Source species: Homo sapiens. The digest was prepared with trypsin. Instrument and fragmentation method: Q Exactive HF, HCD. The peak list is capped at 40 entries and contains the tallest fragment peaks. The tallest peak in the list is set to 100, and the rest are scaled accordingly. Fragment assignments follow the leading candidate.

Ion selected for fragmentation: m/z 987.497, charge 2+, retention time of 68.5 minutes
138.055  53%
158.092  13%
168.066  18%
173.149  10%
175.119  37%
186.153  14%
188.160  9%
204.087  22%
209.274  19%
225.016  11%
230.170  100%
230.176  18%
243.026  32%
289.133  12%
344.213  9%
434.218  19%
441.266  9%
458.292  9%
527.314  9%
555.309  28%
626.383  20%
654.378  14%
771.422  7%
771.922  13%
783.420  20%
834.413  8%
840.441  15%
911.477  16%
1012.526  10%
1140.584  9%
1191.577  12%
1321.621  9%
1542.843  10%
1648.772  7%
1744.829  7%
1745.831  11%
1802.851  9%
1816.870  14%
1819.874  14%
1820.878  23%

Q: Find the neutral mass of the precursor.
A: The expression (m/z − 1.00728) × 2 evaluates to 1972.979 Da.

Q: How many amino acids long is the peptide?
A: It has 17 residues.

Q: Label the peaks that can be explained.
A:
ion	m/z
y1 +R	175.119
y3 +QM	434.218
y7	834.413
y11	1191.577
b3 +(+229.16)-PGG	441.266
b4 +N	555.309
b5 +V	654.378
b6 +E	783.420
b7 +G	840.441
b8 +A	911.477
b9 +T	1012.526
b10 +Q	1140.584
y1-NH3	158.092
y2-NH3	289.133
a4	527.314
a5	626.383
whole tag	230.170

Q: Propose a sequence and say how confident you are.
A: (+229.16)-PGGNVEGATQSLAEQMR 99%

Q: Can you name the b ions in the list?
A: b3, b4, b5, b6, b7, b8, b9 and b10.

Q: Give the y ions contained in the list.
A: y1, y3, y7 and y11.

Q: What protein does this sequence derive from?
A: Sequestosome-1 (SQSTM1, Q13501), residues 296 to 312.